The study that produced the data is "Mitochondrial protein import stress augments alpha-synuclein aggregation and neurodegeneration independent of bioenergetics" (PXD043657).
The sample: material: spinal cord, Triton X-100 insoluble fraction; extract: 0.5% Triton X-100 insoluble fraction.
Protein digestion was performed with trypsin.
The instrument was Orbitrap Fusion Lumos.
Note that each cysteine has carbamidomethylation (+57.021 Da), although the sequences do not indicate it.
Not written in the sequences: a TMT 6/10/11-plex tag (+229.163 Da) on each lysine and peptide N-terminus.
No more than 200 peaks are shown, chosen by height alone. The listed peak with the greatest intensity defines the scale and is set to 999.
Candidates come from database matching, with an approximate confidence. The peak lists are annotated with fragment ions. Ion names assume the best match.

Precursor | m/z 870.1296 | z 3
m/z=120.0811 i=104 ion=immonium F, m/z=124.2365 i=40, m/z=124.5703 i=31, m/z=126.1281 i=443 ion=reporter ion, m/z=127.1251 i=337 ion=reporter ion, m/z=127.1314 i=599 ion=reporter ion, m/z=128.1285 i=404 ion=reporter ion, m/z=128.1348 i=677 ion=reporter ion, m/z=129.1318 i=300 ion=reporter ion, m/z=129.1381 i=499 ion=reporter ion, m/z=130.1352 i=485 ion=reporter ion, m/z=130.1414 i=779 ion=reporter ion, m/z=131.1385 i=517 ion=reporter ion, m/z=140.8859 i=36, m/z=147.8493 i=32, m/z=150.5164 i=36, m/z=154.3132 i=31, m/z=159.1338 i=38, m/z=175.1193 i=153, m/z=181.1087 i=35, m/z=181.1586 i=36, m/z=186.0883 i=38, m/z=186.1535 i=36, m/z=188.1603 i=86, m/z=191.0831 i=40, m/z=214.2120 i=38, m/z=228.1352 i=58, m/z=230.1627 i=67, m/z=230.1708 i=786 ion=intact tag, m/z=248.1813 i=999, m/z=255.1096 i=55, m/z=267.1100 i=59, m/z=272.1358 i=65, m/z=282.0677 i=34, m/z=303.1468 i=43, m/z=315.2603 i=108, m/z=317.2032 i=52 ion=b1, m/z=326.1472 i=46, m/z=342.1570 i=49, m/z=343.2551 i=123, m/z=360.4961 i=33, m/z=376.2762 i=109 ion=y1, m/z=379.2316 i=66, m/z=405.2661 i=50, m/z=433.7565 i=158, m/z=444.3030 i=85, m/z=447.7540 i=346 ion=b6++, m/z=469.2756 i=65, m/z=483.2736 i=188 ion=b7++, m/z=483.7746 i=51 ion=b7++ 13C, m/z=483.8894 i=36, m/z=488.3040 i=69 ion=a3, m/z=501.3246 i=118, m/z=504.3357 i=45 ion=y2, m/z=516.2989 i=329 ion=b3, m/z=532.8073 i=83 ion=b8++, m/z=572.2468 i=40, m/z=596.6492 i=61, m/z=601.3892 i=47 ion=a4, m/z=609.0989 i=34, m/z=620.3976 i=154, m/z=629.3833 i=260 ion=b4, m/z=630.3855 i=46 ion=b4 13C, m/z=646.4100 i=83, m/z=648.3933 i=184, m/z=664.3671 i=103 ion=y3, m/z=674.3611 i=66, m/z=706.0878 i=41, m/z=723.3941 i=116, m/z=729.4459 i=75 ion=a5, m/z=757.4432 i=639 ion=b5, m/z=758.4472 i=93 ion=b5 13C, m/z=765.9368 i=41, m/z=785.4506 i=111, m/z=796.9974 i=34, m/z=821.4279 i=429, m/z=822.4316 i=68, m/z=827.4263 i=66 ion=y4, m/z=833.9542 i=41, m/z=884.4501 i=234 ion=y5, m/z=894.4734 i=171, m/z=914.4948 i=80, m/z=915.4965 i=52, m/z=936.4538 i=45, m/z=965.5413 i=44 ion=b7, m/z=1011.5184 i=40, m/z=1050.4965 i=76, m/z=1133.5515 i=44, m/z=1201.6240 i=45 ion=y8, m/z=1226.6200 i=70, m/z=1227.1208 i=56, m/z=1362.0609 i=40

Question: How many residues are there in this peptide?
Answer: 19 amino acid residues.

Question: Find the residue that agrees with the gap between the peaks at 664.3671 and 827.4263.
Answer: The residue matching the gap of 163.0592 is tyrosine (Y), residue mass 163.0633.

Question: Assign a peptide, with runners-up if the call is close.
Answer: {"SAQLQHAVQSQGFIGYCQK": "99%"}

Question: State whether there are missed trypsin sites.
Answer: Count: 0.

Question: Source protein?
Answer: Protein transport protein Sec31A (Sec31a, Q3UPL0), residues 441 to 459.